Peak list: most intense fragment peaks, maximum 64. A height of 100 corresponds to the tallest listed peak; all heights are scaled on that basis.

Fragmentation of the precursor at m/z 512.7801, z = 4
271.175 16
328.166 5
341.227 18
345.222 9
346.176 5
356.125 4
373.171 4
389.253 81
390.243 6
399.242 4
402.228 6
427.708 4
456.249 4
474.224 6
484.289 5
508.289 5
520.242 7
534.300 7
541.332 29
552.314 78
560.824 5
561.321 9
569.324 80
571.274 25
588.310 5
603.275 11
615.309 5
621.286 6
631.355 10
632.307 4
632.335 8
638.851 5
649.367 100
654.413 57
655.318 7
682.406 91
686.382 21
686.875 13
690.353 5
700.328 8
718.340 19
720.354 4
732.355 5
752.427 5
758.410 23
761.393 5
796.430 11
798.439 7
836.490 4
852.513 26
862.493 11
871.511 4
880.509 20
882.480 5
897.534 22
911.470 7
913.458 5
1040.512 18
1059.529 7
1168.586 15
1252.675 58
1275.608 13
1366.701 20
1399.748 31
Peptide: ALRPMLPTKEDFPYTIR (99%)
Mods: none
Theoretical neutral mass: 2047.0925 Da
Intensity explained: 76%
Cleavages seen: 10 of 16
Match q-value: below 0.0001
Source protein: Polyribonucleotide nucleotidyltransferase (pnp, B8GWZ0)
Location: 412-428
Peak assignments:
649.367,y5
682.406,b6
389.253,y3
569.324,b5
552.314,y4
1252.675,b11
654.413,a6
1399.748,b12
541.332,a5
852.513,a8
571.274,PTKED internal
880.509,b8
1366.701,y11
718.340,PTKEDF internal
341.227,b3
1040.512,y8
271.175,y2-NH3
1168.586,y9
796.430,y6
862.493,b8-H2O
631.355,y5-H2O
632.335,y5-NH3
534.300,y4-H2O
520.242,KEDF internal
911.470,y7
456.249,PTKE internal
373.171,KED internal

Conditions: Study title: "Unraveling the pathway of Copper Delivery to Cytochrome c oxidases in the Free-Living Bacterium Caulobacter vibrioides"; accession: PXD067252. Sample from Caulobacter vibrioides NA1000. Experimental condition: strain: NA1000; material: whole cells. The peptides come from proteins digested with trypsin. Measurements were performed with timsTOF Pro as the instrument.